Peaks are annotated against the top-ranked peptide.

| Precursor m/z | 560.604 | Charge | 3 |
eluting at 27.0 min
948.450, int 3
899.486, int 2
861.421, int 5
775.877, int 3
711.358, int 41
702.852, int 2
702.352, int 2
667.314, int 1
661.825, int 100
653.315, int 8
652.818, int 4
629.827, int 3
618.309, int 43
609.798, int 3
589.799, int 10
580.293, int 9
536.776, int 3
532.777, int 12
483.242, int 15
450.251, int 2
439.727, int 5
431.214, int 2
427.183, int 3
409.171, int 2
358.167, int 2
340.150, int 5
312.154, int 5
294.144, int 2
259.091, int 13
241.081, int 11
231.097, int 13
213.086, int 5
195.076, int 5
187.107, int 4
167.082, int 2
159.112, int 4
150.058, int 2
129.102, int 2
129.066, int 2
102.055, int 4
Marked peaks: a1 (102.055); VS-CO internal (159.112); VS internal (187.107); a2 (231.097); b2-H2O (241.081); b2 (259.091); b3-H2O (340.150); b4-H2O (427.183); y7-NH3++ (431.214); y7++ (439.727); y8++ (483.242); y9++ (532.777); y10++ (589.799); y11-NH3++ (609.798); y11++ (618.309); y12-H2O++ (652.818); y12-NH3++ (653.315); y12++ (661.825); y13-H2O++ (702.352); y13-NH3++ (702.852); y13++ (711.358); y14++ (775.877); y7-NH3 (861.421); y8-NH3 (948.450)
Candidates: {"EEVSGNVSPGTRREY": 0.99}
Monoisotopic mass: 1678.7911 Da
Intensity explained: 87%
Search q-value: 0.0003
Protein: Fibrinogen alpha chain (FGA, P02671)
Position in protein: 414-428

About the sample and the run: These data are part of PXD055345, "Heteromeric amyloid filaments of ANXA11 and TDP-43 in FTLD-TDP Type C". The material is from Homo sapiens. Experimental condition: material: prefrontal cortex, sarkosyl-insoluble filament extract; clinical group: FTLD-TDP type C; extract: sarkosyl-insoluble, chymotrypsin digest; fraction: 1. Proteins were subjected to digestion with chymotrypsin. Instrument: Q Exactive Plus, HCD.